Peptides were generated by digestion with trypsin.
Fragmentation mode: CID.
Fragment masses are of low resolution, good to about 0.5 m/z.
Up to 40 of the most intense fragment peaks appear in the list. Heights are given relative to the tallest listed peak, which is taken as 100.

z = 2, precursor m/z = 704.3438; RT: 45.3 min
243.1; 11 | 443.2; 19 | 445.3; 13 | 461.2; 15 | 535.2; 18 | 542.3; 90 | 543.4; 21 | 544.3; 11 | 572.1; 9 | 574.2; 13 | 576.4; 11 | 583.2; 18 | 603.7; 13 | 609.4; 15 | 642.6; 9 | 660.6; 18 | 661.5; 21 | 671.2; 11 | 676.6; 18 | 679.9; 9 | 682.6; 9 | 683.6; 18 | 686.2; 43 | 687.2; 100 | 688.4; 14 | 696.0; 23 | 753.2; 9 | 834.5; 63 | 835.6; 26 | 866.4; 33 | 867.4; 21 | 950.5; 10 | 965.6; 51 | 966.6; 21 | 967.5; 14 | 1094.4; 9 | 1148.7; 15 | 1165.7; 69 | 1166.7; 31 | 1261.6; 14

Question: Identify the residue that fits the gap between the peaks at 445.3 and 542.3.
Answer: The residue mass of proline (P) is 97.1, which matches the gap of 97.0.

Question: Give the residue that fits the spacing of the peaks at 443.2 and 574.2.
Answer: The interval measures 131.0 and matches methionine (M), residue mass 131.0.

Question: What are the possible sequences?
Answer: IEAEMEYPGQIK
Certainty: confident, 99%

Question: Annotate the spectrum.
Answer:
b2	243.1
b4	443.2
y4	445.3
y5	542.3
y5 M+1	543.4
b5	574.2
y10(2+)	583.2
y7	834.5
y7 M+1	835.6
b7	866.4
b7 M+1	867.4
y8	965.6
y8 M+1	966.6
y9	1094.4
b10 or y10-NH3	1148.7
y10	1165.7
y10 M+1	1166.7
b11	1261.6

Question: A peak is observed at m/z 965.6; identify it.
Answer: At m/z 965.6: y8, corresponding to the last 8 residues (MEYPGQIK), charge 1+.

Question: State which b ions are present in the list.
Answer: b2, b4, b5, b7 and b11.

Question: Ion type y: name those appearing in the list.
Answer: y4, y5, y7, y8, y9 and y10.